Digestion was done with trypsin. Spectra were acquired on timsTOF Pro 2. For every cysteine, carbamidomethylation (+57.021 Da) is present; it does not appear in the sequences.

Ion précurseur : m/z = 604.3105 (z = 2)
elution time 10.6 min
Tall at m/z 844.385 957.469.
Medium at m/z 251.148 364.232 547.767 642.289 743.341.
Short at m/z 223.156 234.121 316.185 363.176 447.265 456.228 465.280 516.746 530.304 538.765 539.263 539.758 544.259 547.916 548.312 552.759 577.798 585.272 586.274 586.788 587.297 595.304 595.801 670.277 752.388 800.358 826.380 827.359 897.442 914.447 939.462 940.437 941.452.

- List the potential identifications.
  LHITTGESGHR, 99%

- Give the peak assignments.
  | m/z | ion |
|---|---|
| 223.156 | a2 |
| 251.148 | b2 |
| 316.185 | internal-ITT |
| 364.232 | b3 |
| 447.265 | b4-H2O |
| 456.228 | y4 |
| 465.280 | b4 |
| 538.765 | y10-H2O^2 |
| 547.767 | y10^2 |
| 548.312 | b5-H2O |
| 585.272 | y5 |
| 595.304 | precursor-H2O^2 |
| 595.801 | precursor-NH3^2 |
| 642.289 | y6 |
| 743.341 | y7 |
| 752.388 | b7 |
| 826.380 | y8-H2O |
| 827.359 | y8-NH3 |
| 844.385 | y8 |
| 939.462 | y9-H2O |
| 940.437 | y9-NH3 |
| 957.469 | y9 |